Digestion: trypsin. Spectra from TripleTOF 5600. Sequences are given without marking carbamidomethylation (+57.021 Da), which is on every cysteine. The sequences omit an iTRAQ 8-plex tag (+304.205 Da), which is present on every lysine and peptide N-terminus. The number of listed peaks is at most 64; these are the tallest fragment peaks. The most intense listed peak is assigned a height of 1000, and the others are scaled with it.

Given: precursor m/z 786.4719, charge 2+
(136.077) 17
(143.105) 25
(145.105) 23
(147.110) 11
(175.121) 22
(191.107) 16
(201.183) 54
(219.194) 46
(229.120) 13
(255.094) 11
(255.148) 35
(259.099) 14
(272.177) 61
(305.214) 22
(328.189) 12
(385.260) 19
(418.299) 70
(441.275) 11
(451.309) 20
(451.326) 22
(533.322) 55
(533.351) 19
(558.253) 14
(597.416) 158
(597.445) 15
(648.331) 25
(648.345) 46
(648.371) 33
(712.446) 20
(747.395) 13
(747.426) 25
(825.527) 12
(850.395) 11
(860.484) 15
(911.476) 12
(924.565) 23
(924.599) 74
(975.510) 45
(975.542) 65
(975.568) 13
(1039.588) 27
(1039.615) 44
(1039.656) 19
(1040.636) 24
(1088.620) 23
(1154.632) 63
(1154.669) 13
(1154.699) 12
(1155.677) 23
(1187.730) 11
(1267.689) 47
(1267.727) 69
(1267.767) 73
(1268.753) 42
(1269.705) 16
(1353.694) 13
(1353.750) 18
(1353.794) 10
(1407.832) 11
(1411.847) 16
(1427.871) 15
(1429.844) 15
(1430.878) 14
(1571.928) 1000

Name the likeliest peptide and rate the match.
- LDDVIDLVIPR, 99%

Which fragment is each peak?
  597.416 y5
  924.599 y8
  418.299 b1
  975.542 b6
  1154.632 y10
  272.177 y2
  533.322 b2
  648.345 b3
  1039.615 y9
  255.148 y2-NH3
  747.426 b4
  1088.620 b7
  305.214 whole tag
  175.121 y1
  712.446 y6
  385.260 y3
  825.527 y7
  328.189 internal-DVI
  441.275 internal-VIDL